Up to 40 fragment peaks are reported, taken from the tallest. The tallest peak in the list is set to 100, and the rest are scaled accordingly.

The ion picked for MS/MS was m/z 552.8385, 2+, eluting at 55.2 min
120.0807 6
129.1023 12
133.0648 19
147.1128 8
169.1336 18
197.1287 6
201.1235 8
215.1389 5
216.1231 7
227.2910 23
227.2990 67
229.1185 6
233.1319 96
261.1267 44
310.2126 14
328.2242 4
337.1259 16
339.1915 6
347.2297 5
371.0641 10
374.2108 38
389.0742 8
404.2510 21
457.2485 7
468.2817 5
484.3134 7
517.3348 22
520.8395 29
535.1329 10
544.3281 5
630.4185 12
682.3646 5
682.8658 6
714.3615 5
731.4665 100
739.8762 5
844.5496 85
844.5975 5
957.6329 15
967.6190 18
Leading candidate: M(ox)LITILGTVK [high, 99%]
Mods: oxidation on M1
Calculated monoisotopic mass: 1103.6624 Da
Precursor error: +0.0 ppm
Cleavages seen: 8 of 9
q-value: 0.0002
Species: Homo sapiens
Observed mass: 1103.662 Da
Order not fixed by the main ion series: T8-V9
Annotated peaks:
147.11 → y1
347.23 → y3
404.25 → y4
517.33 → y5
630.42 → y6
731.47 → y7
844.55 → y8
957.63 → y9
261.13 → b2
374.21 → b3
129.10 → y1-H2O
197.13 → b2-CH4SO
310.21 → b3-CH4SO
457.25 → b4-H2O
233.13 → a2
520.84 → precursor-CH4SO^2
544.33 → precursor-NH3^2
201.12 → int TV
215.14 → int IT
328.22 → int LIT

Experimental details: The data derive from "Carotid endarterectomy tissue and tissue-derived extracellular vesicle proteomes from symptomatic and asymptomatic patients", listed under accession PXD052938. Derived from Homo sapiens. Digested with trypsin. Setup: Orbitrap Exploris 480, HCD.